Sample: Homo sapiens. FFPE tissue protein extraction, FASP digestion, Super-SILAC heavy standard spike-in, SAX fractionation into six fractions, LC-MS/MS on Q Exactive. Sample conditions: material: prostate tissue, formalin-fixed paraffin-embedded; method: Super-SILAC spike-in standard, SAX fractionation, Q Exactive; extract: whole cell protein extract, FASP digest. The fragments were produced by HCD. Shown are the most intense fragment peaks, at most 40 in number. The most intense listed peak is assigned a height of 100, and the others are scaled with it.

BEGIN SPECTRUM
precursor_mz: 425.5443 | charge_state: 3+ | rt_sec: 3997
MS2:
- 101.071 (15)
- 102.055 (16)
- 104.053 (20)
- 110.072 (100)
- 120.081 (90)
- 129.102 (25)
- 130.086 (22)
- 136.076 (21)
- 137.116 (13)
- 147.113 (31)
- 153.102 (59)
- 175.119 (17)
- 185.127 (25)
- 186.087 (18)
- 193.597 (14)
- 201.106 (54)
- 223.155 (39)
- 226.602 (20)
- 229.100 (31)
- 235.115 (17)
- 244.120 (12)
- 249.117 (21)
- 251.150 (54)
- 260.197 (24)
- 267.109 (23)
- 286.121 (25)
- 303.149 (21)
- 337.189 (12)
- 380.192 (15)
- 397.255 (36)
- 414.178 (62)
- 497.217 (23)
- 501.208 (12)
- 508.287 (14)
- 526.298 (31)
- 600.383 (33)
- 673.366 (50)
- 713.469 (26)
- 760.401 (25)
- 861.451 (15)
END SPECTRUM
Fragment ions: 101.071 -> imm. Q, 102.055 -> imm. E, 104.053 -> imm. M, 110.072 -> imm. H, 120.081 -> imm. F, 129.102 -> y1-H2O, 130.086 -> y1-NH3, 147.113 -> y1, 186.087 -> int. GQ, 201.106 -> a2, 223.155 -> int. HL-CO, 229.100 -> b2, 251.150 -> int. HL, 260.197 -> y2, 267.109 -> int. EH, 286.121 -> b3, 337.189 -> y5++, 380.192 -> int. EHL, 397.255 -> y3, 414.178 -> b4, 497.217 -> b5-H2O, 501.208 -> int. SFEH, 508.287 -> y4-H2O, 526.298 -> y4, 673.366 -> y5, 760.401 -> y6, 861.451 -> y7
Potential peptides:
1. PMGQTSFEHLK: secure, 99%
Molecular formula: C56H87N15O17S
Precursor error: -1.1 ppm
Intensity explained: 75%
Order not shown by the fragments: P1-M2